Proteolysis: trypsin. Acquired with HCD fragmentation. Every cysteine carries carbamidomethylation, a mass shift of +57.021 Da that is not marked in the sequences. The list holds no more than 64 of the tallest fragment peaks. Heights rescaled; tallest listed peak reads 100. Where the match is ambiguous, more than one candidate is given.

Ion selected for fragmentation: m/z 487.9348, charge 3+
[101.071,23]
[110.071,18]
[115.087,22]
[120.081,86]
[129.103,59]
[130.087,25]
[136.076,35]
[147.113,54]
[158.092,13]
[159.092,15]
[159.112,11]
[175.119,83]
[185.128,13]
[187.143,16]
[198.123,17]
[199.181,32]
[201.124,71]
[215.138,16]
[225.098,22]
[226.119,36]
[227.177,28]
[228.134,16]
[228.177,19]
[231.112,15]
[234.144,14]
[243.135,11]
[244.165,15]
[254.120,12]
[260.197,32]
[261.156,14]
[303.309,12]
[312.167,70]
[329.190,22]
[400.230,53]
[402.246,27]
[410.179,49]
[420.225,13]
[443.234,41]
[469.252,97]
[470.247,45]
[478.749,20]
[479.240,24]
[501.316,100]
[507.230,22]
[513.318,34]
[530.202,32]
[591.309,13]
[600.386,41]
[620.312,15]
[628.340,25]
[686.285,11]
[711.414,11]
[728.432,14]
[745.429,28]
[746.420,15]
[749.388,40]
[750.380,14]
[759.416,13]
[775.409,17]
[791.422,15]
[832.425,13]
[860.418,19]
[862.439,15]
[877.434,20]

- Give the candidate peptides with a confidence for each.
    SHNAPLNQVVNLR: high

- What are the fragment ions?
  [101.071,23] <immonium Q>
[110.071,18] <immonium H>
[115.087,22] <none>
[120.081,86] <none>
[129.103,59] <none>
[130.087,25] <none>
[136.076,35] <none>
[147.113,54] <none>
[158.092,13] <y1-NH3+>
[159.092,15] <none>
[159.112,11] <none>
[175.119,83] <y1+>
[185.128,13] <none>
[187.143,16] <none>
[198.123,17] <none>
[199.181,32] <none>
[201.124,71] <none>
[215.138,16] <none>
[225.098,22] <b2+>
[226.119,36] <none>
[227.177,28] <none>
[228.134,16] <none>
[228.177,19] <none>
[231.112,15] <none>
[234.144,14] <none>
[243.135,11] <none>
[244.165,15] <none>
[254.120,12] <b5++>
[260.197,32] <none>
[261.156,14] <none>
[303.309,12] <none>
[312.167,70] <none>
[329.190,22] <none>
[400.230,53] <none>
[402.246,27] <y3+>
[410.179,49] <b4+>
[420.225,13] <none>
[443.234,41] <none>
[469.252,97] <none>
[470.247,45] <none>
[478.749,20] <none>
[479.240,24] <none>
[501.316,100] <y4+>
[507.230,22] <b5+>
[513.318,34] <none>
[530.202,32] <none>
[591.309,13] <none>
[600.386,41] <y5+>
[620.312,15] <b6+>
[628.340,25] <none>
[686.285,11] <none>
[711.414,11] <y6-NH3+>
[728.432,14] <y6+>
[745.429,28] <none>
[746.420,15] <none>
[749.388,40] <none>
[750.380,14] <none>
[759.416,13] <none>
[775.409,17] <none>
[791.422,15] <none>
[832.425,13] <none>
[860.418,19] <none>
[862.439,15] <none>
[877.434,20] <none>

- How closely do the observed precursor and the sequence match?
  Referenced to the computed m/z of 487.9355, the error is -1.5 ppm.